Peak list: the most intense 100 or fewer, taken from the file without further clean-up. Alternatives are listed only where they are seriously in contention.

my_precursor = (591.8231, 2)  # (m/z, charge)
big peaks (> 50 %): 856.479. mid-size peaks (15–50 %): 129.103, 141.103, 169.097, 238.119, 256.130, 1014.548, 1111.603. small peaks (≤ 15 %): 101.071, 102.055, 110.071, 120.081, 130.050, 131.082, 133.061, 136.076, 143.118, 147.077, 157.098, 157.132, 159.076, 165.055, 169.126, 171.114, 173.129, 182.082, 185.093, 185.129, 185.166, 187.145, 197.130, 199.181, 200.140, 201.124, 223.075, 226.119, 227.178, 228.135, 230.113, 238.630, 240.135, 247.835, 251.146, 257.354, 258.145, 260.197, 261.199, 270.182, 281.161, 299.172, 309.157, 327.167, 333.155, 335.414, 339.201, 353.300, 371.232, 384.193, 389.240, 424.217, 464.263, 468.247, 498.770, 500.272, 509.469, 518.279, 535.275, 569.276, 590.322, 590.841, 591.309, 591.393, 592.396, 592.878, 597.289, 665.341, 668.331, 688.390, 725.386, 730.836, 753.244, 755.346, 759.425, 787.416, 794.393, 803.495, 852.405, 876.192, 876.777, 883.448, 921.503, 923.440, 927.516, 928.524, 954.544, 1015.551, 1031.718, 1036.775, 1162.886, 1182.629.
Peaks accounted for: immonium E 102.055, internal-SA-CO 131.082, a2 141.103, internal-GL-CO 143.118, internal-PS-CO 157.098, internal-SA 159.076, b2 169.097, internal-GL 171.114, internal-PS 185.093, internal-PAG 226.119, a3 228.135, b3-H2O 238.119, internal-APA 240.135, b3 256.130, internal-EK 258.145, y2 260.197, y2 isotope 261.199, a4 299.172, b4-H2O 309.157, b4 327.167, internal-PAGL 339.201, y3-H2O 371.232, y3 389.240, b5 424.217, y9++ 464.263, internal-PAGLE 468.247, y10-H2O++ 498.770, y4-H2O 500.272, y4 518.279, internal-PAGLEE 597.289, y6 688.390, y7 759.425, y8 856.479, y9 927.516, y9 isotope 928.524, y10 1014.548, y10 isotope 1015.551, y11 1111.603
Peptide matches:
- APSAPAGLEEKL [0.99]
Modifications: none
Calculated mass: 1181.6292 Da
Backbone bonds with an ion: 9 of 11
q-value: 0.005
Source protein: Neuropeptide-like peptides nlp-40 (nlp-40, Q9N4D8)
Location: 18-29
Protein's organism: Caenorhabditis elegans
Precursor neutral mass: 1181.632 Da
Stretches of unproven order: G7-L8, K11-L12

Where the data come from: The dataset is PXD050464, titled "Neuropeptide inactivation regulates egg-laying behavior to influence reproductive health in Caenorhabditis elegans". The sample derives from Caenorhabditis elegans. No protease digestion was performed before the peptides were measured. The data come from Q Exactive.